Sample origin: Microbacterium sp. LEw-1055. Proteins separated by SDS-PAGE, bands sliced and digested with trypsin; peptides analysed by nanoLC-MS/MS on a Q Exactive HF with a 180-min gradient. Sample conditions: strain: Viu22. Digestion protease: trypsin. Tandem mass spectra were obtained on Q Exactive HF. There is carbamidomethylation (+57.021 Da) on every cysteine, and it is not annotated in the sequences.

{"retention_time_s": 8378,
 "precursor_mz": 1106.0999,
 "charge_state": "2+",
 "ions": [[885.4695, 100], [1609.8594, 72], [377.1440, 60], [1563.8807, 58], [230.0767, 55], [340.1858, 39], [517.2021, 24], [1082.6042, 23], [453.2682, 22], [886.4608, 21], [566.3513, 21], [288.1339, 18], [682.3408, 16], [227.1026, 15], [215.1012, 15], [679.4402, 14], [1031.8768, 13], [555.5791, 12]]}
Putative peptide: NDFASIPELILLPAVDVAEGK
Estimated confidence: toss-up, 60%
Alternative assignments: anything else, toss-up, 40%
Fragment assignments:
* 215.1012 = internal VD
* 227.1026 = internal PE
* 230.0767 = b2
* 340.1858 = internal IPE
* 377.1440 = b3
* 453.2682 = internal IPEL
* 517.2021 = b5-H2O
* 566.3513 = internal PELIL
* 679.4402 = internal PELILL
* 885.4695 = y9
* 1563.8807 = y15